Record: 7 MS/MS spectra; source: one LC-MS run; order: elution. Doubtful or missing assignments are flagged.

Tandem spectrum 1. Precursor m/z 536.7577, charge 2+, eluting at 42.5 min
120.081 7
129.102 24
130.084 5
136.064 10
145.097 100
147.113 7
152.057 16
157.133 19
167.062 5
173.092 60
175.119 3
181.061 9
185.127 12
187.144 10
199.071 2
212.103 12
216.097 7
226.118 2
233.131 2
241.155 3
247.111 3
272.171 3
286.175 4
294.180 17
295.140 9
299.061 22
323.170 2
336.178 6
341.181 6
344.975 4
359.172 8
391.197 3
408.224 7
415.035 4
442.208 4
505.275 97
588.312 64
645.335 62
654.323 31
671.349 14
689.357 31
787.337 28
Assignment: TAITT(ph)PNFK
Probability: 0.90
Other contenders: TAIT(ph)TPNFK - 0.10
Error: +0.6 ppm
What each peak is for the first candidate:
* 147.11 = y1+
* 294.18 = y2+
* 408.22 = y3+
* 505.28 = y4+
* 787.34 = y6+
* 173.09 = b2+
* 286.18 = b3+
* 129.10 = y1-H2O+
* 130.08 = y1-NH3+
* 391.20 = y3-NH3+
* 588.31 = y5-H3PO4+
* 689.36 = y6-H3PO4+
* 145.10 = a2+
* 157.13 = int AI-CO
* 185.13 = int AI
* 212.10 = int PN
* 359.17 = int PNF
* 120.08 = imm F

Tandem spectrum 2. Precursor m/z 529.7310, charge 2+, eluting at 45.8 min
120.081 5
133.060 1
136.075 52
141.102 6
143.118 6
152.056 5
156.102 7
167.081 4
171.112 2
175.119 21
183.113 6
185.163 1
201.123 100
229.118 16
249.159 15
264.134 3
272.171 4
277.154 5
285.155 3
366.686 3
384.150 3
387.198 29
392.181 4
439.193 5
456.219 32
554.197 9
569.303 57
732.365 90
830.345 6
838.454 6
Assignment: DIYLS(ph)PDR
Probability: 0.99
Error: -0.7 ppm
What each peak is:
* 175.12 = y1+
* 387.20 = y3+
* 554.20 = y4+
* 830.35 = y6+
* 229.12 = b2+
* 392.18 = b3+
* 456.22 = y4-H3PO4+
* 569.30 = y5-H3PO4+
* 285.16 = y5-H3PO4++
* 732.37 = y6-H3PO4+
* 366.69 = y6-H3PO4++
* 201.12 = a2+
* 249.16 = int IY-CO
* 277.15 = int IY
* 136.08 = imm Y

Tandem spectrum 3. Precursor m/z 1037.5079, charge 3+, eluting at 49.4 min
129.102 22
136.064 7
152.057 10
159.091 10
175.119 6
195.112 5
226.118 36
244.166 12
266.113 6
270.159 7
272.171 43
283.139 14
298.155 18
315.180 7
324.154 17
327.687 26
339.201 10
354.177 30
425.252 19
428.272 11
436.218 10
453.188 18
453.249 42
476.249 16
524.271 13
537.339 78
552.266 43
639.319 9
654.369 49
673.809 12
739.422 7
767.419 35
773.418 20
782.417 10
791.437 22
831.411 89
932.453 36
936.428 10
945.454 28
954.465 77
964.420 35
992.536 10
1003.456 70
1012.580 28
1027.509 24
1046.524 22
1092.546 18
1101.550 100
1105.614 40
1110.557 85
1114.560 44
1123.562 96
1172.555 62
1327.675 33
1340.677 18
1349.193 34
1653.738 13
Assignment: KWPQGAVPQLPPSAPATSEMTTT(ph)PERPR
Probability: 0.60
Other contenders: KWPQGAVPQLPPSAPATS(ph)EMTTTPERPR - 0.10; KWPQGAVPQLPPSAPATSEMTT(ph)TPERPR - 0.05; KWPQGAVPQLPPS(ph)APATSEMTTTPERPR - 0.05
What each peak is for the first candidate:
* 175.12 = y1+
* 272.17 = y2+
* 428.27 = y3+
* 654.37 = y5+
* 327.69 = y5++
* 936.43 = y7+
* 1653.74 = y14+
* 1003.46 = y18++
* 1172.56 = y21++
* 315.18 = b2+
* 767.42 = b7+
* 992.54 = b9+
* 1105.61 = b10+
* 954.47 = y18-H3PO4++
* 1123.56 = y21-H3PO4++
* 298.16 = b2-NH3+
* 739.42 = a7+
* 283.14 = int PQG
* 339.20 = int PQL
* 354.18 = int PQGA
* 453.25 = int PQGAV
* 159.09 = imm W

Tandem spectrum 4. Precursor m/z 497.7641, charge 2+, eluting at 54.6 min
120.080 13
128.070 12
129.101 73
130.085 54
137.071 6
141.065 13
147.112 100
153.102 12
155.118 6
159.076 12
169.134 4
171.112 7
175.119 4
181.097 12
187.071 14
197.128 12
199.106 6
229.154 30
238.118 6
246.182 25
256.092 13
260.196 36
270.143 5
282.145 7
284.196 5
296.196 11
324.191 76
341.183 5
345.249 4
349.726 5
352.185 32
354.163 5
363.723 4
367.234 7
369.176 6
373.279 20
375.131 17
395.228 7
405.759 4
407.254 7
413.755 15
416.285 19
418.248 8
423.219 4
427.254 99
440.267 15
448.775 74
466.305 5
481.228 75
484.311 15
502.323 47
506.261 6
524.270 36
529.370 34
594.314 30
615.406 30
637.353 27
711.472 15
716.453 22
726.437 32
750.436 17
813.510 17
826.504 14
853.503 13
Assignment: T(ph)PTLEILK
Probability: 0.99
Error: -1.1 ppm
What each peak is:
* 147.11 = y1+
* 260.20 = y2+
* 373.28 = y3+
* 502.32 = y4+
* 615.41 = y5+
* 716.45 = y6+
* 813.51 = y7+
* 407.25 = y7++
* 129.10 = y1-H2O+
* 130.09 = y1-NH3+
* 484.31 = y4-H2O+
* 349.73 = y6-H2O++
* 181.10 = b2-H3PO4+
* 282.15 = b3-H3PO4+
* 395.23 = b4-H3PO4+
* 524.27 = b5-H3PO4+
* 637.35 = b6-H3PO4+
* 750.44 = b7-H3PO4+
* 448.78 = parent-H3PO4++

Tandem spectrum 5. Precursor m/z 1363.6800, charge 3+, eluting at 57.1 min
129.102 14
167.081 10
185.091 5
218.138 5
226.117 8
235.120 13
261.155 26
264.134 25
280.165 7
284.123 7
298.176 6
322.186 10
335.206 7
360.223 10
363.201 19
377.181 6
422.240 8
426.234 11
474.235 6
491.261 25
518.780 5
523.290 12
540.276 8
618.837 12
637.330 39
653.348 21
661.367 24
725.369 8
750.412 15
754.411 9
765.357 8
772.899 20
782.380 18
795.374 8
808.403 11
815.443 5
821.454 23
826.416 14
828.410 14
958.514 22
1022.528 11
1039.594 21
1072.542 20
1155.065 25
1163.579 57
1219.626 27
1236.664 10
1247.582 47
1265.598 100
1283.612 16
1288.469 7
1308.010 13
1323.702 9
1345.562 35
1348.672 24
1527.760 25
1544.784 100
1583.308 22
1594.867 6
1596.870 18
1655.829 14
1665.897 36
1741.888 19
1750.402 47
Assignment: S(ph)PPVQPHTPVTISLGTAPSLQNNQPVEFNHAINYVNK
Probability: 0.55
Other contenders: SPPVQPHT(ph)PVTISLGTAPSLQNNQPVEFNHAINYVNK - 0.45
What each peak is for the first candidate:
* 261.16 = y2+
* 360.22 = y3+
* 523.29 = y4+
* 637.33 = y5+
* 750.41 = y6+
* 821.45 = y7+
* 958.51 = y8+
* 1072.54 = y9+
* 1219.63 = y10+
* 1348.67 = y11+
* 1544.78 = y13+
* 772.90 = y13++
* 1163.58 = y20++
* 1583.31 = y29++
* 1308.01 = y36+++
* 129.10 = y1-H2O+
* 1527.76 = y13-NH3+
* 1655.83 = y14-NH3+
* 828.41 = y14-NH3++
* 1155.07 = y20-NH3++
* 1741.89 = y32-H2O++
* 167.08 = b2-H3PO4+
* 264.13 = b3-H3PO4+
* 363.20 = b4-H3PO4+
* 491.26 = b5-H3PO4+
* 725.37 = b7-H3PO4+
* 826.42 = b8-H3PO4+
* 1022.53 = b10-H3PO4+
* 1236.66 = b12-H3PO4+
* 618.84 = b12-H3PO4++
* 1323.70 = b13-H3PO4+
* 1594.87 = b16-H3PO4+
* 1665.90 = b17-H3PO4+
* 185.09 = int PS
* 226.12 = int QP
* 235.12 = int PH
* 280.17 = int TPV-H2O
* 298.18 = int TPV
* 322.19 = int HAI
* 377.18 = int NYV
* 422.24 = int PPVQ
* 426.23 = int PSLQ
* 540.28 = int PSLQN

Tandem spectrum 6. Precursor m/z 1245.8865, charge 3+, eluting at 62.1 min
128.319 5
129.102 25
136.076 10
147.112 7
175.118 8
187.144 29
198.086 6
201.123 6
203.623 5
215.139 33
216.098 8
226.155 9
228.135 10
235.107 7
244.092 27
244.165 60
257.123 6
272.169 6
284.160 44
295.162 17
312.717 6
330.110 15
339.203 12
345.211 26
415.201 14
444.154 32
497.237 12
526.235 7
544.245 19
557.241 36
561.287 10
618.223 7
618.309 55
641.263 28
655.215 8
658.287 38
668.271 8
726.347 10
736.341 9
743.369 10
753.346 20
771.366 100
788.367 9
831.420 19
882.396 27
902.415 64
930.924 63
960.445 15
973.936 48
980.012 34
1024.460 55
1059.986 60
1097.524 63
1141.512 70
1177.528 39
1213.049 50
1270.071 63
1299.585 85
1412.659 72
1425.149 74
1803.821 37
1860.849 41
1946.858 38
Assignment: TLS(ph)MENIQSLNAAYATSGPMYLSDHENVGSETPK
Probability: 0.90
Other contenders: TLSMENIQS(ph)LNAAYATSGPMYLSDHENVGSETPK - 0.05
Error: -2.8 ppm
What each peak is for the first candidate:
* 147.11 = y1+
* 244.17 = y2+
* 345.21 = y3+
* 561.29 = y5+
* 618.31 = y6+
* 831.42 = y8+
* 1097.52 = y10+
* 1299.59 = y12+
* 1412.66 = y13+
* 788.37 = y14++
* 1803.82 = y16+
* 902.42 = y16++
* 1860.85 = y17+
* 930.92 = y17++
* 1177.53 = y22++
* 1213.05 = y23++
* 1270.07 = y24++
* 215.14 = b2+
* 129.10 = y1-H2O+
* 226.16 = y2-H2O+
* 1425.15 = y27-H2O++
* 284.16 = b3-H3PO4+
* 415.20 = b4-H3PO4+
* 544.25 = b5-H3PO4+
* 658.29 = b6-H3PO4+
* 771.37 = b7-H3PO4+
* 187.14 = a2+
* 198.09 = int QS-H2O
* 201.12 = int SL
* 216.10 = int QS
* 228.14 = int NI
* 235.11 = int AY
* 244.09 = int EN
* 257.12 = int NAA
* 136.08 = imm Y

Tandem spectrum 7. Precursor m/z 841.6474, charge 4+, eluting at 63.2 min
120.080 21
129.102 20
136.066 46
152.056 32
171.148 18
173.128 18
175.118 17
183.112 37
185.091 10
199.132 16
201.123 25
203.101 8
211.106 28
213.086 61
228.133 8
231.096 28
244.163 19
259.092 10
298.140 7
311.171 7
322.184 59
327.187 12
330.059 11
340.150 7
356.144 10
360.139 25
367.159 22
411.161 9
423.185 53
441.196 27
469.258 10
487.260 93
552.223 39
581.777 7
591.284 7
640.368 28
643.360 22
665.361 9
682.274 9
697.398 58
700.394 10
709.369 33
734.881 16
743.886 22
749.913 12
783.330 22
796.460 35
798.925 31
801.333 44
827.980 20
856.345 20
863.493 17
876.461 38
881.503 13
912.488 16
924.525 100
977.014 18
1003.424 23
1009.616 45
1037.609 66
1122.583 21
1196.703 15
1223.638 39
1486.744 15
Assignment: RVVLGDGVQLPPGDYSTT(ph)PGGTLFSTT(ph)PGGTR
Probability: 0.20
Other contenders: RVVLGDGVQLPPGDYS(ph)TTPGGTLFSTT(ph)PGGTR - 0.10; RVVLGDGVQLPPGDYSTTPGGT(ph)LFSTT(ph)PGGTR - 0.10; RVVLGDGVQLPPGDYSTT(ph)PGGTLFS(ph)TTPGGTR - 0.10
What each peak is for the first candidate:
* 175.12 = y1+
* 487.26 = y5+
* 856.35 = y8+
* 1003.42 = y9+
* 640.37 = b6+
* 697.40 = b7+
* 796.46 = b8+
* 924.53 = b9+
* 1037.61 = b10+
* 120.08 = b2-NH3++
* 1009.62 = a10+
* 367.16 = int PPGD

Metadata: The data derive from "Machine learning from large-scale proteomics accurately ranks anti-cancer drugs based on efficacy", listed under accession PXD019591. Sampled organism(s): Homo sapiens. The sample: material: cancer cell line. For digestion, trypsin was used. Acquisition was done on Q Exactive Plus.